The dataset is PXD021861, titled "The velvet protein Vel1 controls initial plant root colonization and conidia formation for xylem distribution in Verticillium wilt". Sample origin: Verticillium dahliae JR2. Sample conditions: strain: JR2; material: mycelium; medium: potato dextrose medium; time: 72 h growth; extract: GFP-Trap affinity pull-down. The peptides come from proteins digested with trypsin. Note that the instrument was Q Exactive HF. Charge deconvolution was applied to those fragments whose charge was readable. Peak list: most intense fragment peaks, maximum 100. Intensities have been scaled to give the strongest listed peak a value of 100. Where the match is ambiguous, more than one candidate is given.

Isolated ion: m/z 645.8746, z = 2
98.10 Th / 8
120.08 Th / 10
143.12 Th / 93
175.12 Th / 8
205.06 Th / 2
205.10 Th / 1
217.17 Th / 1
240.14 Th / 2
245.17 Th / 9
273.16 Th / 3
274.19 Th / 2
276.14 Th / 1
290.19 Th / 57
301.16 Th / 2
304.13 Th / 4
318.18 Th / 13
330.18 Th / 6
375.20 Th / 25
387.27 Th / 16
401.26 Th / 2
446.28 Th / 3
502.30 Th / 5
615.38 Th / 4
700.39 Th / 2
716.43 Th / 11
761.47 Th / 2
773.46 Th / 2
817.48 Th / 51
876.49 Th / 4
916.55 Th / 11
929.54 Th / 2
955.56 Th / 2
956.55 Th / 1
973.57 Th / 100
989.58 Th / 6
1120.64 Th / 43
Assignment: (+57.02)-LFGVTTLDIVR (65%); or none of these (35%)
Observed mass: 1289.735 Da
Ion assignments: imm. F (120.08) | a1 (143.12) | y1 (175.12) | internal FG (205.10) | y2 (274.19) | a2 (290.19) | b2 (318.18) | b3 (375.20) | y3 (387.27) | y4 (502.30) | y5 (615.38) | y6 (716.43) | y7 (817.48) | y8 (916.55) | y9-H2O (955.56) | y9-NH3 (956.55) | y9 (973.57) | y10 (1120.64)